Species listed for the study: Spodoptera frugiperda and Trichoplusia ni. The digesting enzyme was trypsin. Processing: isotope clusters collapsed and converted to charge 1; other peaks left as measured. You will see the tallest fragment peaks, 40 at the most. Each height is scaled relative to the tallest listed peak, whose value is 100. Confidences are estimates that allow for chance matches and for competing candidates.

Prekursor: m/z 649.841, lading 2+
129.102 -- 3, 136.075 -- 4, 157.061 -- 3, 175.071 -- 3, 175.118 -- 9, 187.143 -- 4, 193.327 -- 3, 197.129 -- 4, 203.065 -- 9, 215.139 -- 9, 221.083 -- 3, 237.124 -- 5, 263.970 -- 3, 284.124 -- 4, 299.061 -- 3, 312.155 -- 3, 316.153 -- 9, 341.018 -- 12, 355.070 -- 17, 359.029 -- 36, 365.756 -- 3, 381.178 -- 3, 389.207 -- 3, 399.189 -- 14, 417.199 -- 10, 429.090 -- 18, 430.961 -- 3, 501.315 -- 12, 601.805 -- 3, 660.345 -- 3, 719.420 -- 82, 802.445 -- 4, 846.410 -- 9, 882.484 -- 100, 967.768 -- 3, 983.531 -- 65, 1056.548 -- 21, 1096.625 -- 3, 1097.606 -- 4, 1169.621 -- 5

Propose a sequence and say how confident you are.
SDLTYAFVNLR - very high

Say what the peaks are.
136.075 = imm Y | 175.071 = a2 | 175.118 = y1 | 187.143 = internal-LT-CO | 197.129 = internal-LT-H2O | 203.065 = b2 | 215.139 = internal-LT | 316.153 = b3 | 399.189 = b4-H2O | 417.199 = b4 | 501.315 = y4 | 719.420 = y6 | 882.484 = y7 | 983.531 = y8 | 1096.625 = y9

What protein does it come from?
Nitrilase and fragile histidine triad fusion protein NitFhit (LOC113502432, A0A7E5WHF4, Trichoplusia ni), residues 354 to 364.